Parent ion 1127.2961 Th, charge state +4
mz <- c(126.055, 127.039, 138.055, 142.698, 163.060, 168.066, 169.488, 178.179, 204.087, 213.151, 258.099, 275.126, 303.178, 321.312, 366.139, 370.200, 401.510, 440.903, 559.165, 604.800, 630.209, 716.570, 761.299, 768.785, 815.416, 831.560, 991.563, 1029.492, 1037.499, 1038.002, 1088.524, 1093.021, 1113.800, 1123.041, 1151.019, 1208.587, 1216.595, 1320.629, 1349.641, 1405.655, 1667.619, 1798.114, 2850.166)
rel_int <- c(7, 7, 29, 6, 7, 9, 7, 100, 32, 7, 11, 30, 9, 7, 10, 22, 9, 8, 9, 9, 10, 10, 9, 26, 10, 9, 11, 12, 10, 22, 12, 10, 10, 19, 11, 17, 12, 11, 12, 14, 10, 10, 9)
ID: HHLLQ[Deamidated]QQQQQQHQQQQQQQPQQQQQQHQQQQQQQR selected as M+1 (35%)
Annotated peaks: 275.126 is b2, 1038.002 is y16^2+ iso1, 370.200 is b3-18, 1208.587 is y9, 1216.595 is b19^2+, 1088.524 is b17^2+, 1320.629 is b21-17^2+, 815.416 is y6, 1037.499 is y16^2+, 1093.021 is y17-17^2+, 303.178 is y2, 604.800 is y9^2+

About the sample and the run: Proteins reduced (DTT), alkylated (iodoacetamide), trypsin digested twice, desalted on C18/HLB; intact glycopeptides enriched by Oasis MAX and/or ZIC-HILIC in different orders; some treated with exoglycosidases; LC-MS/MS on Orbitrap Fusion Lumos with stepped collision energy. Experimental condition: organism: Mus musculus; material: brain; treatment: hexosaminidase. Digestion: trypsin. Mass spectrometer: Orbitrap Fusion Lumos. Fragmentation method: HCD.